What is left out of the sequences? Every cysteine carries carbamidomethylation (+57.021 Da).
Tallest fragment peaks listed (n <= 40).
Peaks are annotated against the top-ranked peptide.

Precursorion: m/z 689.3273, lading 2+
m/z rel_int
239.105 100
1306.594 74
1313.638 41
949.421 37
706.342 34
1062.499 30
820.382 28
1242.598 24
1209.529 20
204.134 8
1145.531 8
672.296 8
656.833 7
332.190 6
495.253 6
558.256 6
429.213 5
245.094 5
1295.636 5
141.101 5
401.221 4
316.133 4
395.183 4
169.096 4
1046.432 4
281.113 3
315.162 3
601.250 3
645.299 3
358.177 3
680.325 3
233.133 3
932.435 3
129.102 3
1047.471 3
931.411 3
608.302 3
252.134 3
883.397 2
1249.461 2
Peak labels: {"129.102": "y1-H2O", "141.101": "a2", "169.096": "b2", "204.134": "y2", "245.094": "internal PM(+15.99)", "252.134": "b3-CH4SO", "315.162": "y3-NH3", "316.133": "b3", "332.190": "y3", "358.177": "internal PM(+15.99)I", "401.221": "a4", "429.213": "b4", "495.253": "y4", "558.256": "b5", "608.302": "b6-CH4SO", "645.299": "y11-NH3(2+)", "672.296": "b6", "680.325": "precursor-H2O(2+)", "706.342": "y6", "820.382": "y7", "883.397": "b8", "931.411": "y8-H2O", "949.421": "y8", "1046.432": "b9", "1062.499": "y9", "1209.529": "y10", "1242.598": "y11-CH4SO", "1306.594": "y11"}
Rank 1: APM(+15.99)IENPNYQGK (prob. 99%)
Elemental formula: C59H92N16O20S; Error: +0.4 ppm; Matched intensity: 65%; Bonds covered: 9 of 11; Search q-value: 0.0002; Protein: SD17909p (Cnx99A, Q86P47); Protein positions: 464-475; Measured neutral mass: 1376.640 Da

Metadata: The analysed material came from Drosophila melanogaster. Sample conditions: strain: S2 cells; material: nuclear extract; extract: immunoprecipitation eluate. The proteins were cleaved with trypsin. Data were collected on Orbitrap Fusion Lumos.